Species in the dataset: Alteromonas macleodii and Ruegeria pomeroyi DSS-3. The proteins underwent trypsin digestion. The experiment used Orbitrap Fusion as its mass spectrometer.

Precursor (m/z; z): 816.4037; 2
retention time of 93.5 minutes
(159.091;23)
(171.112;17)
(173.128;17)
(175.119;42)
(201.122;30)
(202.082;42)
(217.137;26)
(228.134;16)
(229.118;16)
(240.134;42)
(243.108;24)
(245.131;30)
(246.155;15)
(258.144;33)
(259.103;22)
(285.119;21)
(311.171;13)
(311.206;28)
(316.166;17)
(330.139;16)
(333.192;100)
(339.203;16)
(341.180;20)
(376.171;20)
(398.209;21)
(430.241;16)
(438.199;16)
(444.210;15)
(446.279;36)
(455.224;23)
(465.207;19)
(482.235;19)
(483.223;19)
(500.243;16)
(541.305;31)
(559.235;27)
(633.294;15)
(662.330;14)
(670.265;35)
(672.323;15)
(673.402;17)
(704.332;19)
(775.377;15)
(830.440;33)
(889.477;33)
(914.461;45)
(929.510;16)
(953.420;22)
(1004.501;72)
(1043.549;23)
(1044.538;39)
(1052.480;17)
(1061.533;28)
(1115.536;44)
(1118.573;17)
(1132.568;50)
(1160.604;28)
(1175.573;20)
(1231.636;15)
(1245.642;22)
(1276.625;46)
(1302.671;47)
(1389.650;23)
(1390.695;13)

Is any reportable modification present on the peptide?
No.

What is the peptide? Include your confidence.
GANSGLQDTDNLIWK
Probability: 0.99
Not ruled out: -

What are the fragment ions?
333.192 [y2], 446.279 [y3], 673.402 [y5], 889.477 [y7], 1004.501 [y8], 1132.568 [y9], 1245.642 [y10], 1302.671 [y11], 243.108 [b3], 330.139 [b4], 500.243 [b6], 316.166 [y2-NH3], 1115.536 [y9-NH3], 482.235 [b6-H2O], 483.223 [b6-NH3], 240.134 [internal SGL-H2O], 258.144 [internal SGL], 259.103 [internal NSG], 444.210 [internal TDNL], 159.091 [Imm-W]

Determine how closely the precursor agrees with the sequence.
Calculated m/z: 816.4048; error: -1.4 ppm.